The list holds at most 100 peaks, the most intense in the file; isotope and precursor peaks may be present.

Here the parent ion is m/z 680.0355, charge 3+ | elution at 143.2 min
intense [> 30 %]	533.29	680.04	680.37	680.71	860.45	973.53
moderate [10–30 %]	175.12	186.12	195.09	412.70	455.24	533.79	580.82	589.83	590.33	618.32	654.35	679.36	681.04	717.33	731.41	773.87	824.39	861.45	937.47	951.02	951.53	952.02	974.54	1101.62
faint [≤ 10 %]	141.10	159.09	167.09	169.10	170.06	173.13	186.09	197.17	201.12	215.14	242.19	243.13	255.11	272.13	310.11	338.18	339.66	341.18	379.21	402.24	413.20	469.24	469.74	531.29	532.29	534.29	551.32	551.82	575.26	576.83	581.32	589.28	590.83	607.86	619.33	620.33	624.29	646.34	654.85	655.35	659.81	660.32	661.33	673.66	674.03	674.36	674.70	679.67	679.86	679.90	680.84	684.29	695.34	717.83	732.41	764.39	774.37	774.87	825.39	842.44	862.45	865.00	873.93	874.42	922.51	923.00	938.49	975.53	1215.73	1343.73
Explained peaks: 175.12 y1 +R | 402.24 y3 +LN | 531.29 y4 +E | 618.32 y5 +S | 731.41 y6 +I | 860.45 y7 +E | 973.53 y8 +I | 1101.62 y9 +K | 551.32 y9^2+ | 607.86 y10^2+ +I | 865.00 y14^2+ | 922.51 y15^2+ +D | 951.02 y16^2+ +G | 195.09 b2 +HG | 310.11 b3 +D | 695.34 b6 +SLK(cam) | 824.39 b7 +E | 412.70 b7^2+ | 937.47 b8 +I | 469.24 b8^2+ | 533.29 b9^2+ +K | 589.83 b10^2+ +I | 654.35 b11^2+ +E | 272.13 y2-NH3 | 842.44 y7-H2O | 339.66 b6-NH3^2+ | 580.82 b10-H2O^2+ | 167.09 a2 | 674.03 p-H2O^3+ | 680.04 p^3+ | 173.13 SL-CO internal | 201.12 SL internal | 215.14 EI-CO internal | 242.19 IK internal | 243.13 EI internal | 413.20 b7^2+ M+1 | 469.74 b8^2+ M+1 | 533.79 b9^2+ M+1 | 534.29 b9^2+ M+2 | 551.82 y9^2+ M+1 | 581.32 b10-H2O^2+ M+1 | 590.33 b10^2+ M+1 | 590.83 b10^2+ M+2 | 619.33 y5 M+1 | 620.33 y5 M+2 | 654.85 b11^2+ M+1 | 655.35 b11^2+ M+2 | 674.36 p-H2O^3+ M+1 | 674.70 p-H2O^3+ M+2 | 680.37 p^3+ M+1 | 680.71 p^3+ M+2 | 681.04 p^3+ M+3 | 732.41 y6 M+1 | 825.39 b7 M+1 | 861.45 y7 M+1 | 862.45 y7 M+2 | 951.53 y16^2+ M+1 | 952.02 y16^2+ M+2 | 974.54 y8 M+1 | 975.53 y8 M+2
Potential peptides:
1. HGDSLK(cam)EIKIEISELNR (confidence 65%)

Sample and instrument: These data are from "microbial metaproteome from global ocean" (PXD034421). Source species: Escherichia coli. Experimental condition: material: seawater plankton. Proteins were digested with trypsin. The instrument was Q Exactive.